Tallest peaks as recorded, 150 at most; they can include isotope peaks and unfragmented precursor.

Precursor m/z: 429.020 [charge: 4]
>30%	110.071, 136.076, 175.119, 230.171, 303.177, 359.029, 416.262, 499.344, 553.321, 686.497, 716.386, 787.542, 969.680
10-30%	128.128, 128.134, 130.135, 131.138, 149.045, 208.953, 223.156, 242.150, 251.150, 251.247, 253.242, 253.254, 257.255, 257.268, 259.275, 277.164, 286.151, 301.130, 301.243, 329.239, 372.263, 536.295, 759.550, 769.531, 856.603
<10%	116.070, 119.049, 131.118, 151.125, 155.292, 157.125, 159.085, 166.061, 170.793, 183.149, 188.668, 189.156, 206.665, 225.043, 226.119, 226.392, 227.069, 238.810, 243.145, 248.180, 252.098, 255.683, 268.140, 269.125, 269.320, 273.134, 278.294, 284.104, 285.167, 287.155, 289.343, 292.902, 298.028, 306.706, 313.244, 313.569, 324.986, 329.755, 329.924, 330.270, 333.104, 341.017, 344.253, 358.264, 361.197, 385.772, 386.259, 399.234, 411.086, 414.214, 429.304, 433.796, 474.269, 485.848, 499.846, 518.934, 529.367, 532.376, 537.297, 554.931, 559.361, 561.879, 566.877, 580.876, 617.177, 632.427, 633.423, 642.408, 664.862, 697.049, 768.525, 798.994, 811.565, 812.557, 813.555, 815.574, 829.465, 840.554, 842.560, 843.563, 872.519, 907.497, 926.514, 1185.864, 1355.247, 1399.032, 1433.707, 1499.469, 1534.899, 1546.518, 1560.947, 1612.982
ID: (+229.16)-VK(+229.16)TPLYHIQR (very high)
Backbone bonds with an ion: 9 of 9; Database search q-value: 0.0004
Ion assignments: 110.07 immonium H | 128.13 reporter ion | 128.13 reporter ion | 130.14 reporter ion | 131.14 reporter ion | 136.08 immonium Y | 175.12 y1 | 223.16 internal HI-28 | 230.17 intact tag | 242.15 internal IQ | 251.15 internal HI | 273.13 internal YH-28 | 277.16 y4(2+) | 285.17 y2-18 | 286.15 y2-17 | 287.16 y2-17+i | 301.13 internal YH | 301.24 a1 | 303.18 y2 | 329.24 b1 | 399.23 y3-17 | 414.21 internal LYH | 416.26 y3 | 433.80 b4-18(2+) | 499.34 b5(2+) | 499.85 b5(2+)+i | 536.30 y4-17 | 537.30 y4-17+i | 553.32 y4 | 580.88 b6(2+) | 686.50 b2 | 716.39 y5 | 759.55 a3 | 769.53 b3-18 | 787.54 b3 | 829.47 y6 | 926.51 y7

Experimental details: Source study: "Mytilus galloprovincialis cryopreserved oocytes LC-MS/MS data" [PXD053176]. The sample under study is from Mytilus galloprovincialis. Protein extraction, acetone precipitation, TCEP reduction, iodoacetamide alkylation, trypsin digestion, TMT10plex labelling, multiplexing and pre-fractionation into 8 fractions; LC-ESI-MS/MS on an LTQ Orbitrap Elite. The sample was digested using trypsin. The data come from LTQ Orbitrap Elite.